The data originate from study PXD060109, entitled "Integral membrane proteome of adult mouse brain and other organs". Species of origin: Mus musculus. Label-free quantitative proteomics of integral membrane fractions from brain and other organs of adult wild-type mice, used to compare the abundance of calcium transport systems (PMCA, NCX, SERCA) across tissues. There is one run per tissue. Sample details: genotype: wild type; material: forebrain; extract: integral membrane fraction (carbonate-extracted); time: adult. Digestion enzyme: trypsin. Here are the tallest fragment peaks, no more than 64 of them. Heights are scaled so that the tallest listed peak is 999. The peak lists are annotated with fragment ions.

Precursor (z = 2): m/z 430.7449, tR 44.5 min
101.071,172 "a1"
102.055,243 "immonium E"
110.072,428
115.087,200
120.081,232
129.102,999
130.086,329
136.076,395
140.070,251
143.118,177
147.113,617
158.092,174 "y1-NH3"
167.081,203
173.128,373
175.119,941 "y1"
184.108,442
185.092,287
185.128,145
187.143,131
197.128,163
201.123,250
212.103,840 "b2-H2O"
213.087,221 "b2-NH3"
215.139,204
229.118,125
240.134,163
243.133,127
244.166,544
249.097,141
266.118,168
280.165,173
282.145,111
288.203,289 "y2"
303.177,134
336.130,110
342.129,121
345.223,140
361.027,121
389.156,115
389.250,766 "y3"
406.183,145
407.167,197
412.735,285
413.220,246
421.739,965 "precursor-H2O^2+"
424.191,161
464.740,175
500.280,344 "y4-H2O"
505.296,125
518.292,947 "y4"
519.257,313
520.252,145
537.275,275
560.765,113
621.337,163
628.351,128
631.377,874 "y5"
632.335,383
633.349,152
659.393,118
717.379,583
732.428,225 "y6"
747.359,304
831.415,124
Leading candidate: QTLETIR (0.99)
Mods: none
Formula: C36H65N11O13
Monoisotopic mass: 859.4763 Da
Intensity explained: 36%
Backbone bonds with an ion: 6 of 6
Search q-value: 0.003
Source protein: Teneurin-4 (Tenm4, Q3UHK6)
Protein positions: 1966-1972
Protein's organism: Mus musculus
Precursor neutral mass: 859.475 Da
Residues the ladder does not order: none